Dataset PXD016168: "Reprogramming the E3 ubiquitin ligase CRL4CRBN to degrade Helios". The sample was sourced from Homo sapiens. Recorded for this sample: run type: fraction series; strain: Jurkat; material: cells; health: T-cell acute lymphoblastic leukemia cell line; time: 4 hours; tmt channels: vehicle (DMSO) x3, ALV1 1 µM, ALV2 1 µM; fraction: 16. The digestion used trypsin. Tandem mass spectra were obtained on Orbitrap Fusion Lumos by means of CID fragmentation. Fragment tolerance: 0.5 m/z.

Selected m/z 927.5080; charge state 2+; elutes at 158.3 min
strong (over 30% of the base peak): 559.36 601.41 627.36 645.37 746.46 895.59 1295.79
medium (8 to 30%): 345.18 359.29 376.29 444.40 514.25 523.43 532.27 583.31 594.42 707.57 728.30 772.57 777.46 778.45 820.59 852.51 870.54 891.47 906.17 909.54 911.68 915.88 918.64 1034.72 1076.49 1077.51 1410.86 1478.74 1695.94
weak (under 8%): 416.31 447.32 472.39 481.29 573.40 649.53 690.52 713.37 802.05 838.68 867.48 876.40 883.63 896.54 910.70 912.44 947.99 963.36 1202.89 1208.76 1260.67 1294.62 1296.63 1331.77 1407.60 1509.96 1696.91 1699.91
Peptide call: [+229.1629]-DVN[+0.9840]SSSPVMLAFK[+229.1629]
Chance of being right: 0.98
Modifications: a TMT 6/10/11-plex tag on the N-terminus, deamidation on N3 and a TMT 6/10/11-plex tag on K13
Molecular formula: C77[13C]8H138N16[15N]2O25S
Calculated mass: 1853.0010 Da
Error: +0.2 ppm
Explained intensity: 40%
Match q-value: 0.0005
Protein match: Translin-associated protein X (TSNAX, Q99598)
Residues: 28-40
Neutral mass: 1853.001 Da
Residues the ladder does not order: P7-V8
Labelled peaks:
345.18  b1
359.29  y1-NH3
376.29  y1
416.31  a2
444.40  b2
523.43  y2
559.36  b3
594.42  y3
690.52  y4-NH3
707.57  y4
746.46  y12-H2O 2+
820.59  y5-H2O or b6
838.68  y5
918.64  parent-H2O 2+
1034.72  y7
1208.76  y9
1260.67  b10
1295.79  y10
1296.63  y10 13C
1331.77  b11
1410.86  y11
1478.74  b12
1509.96  y12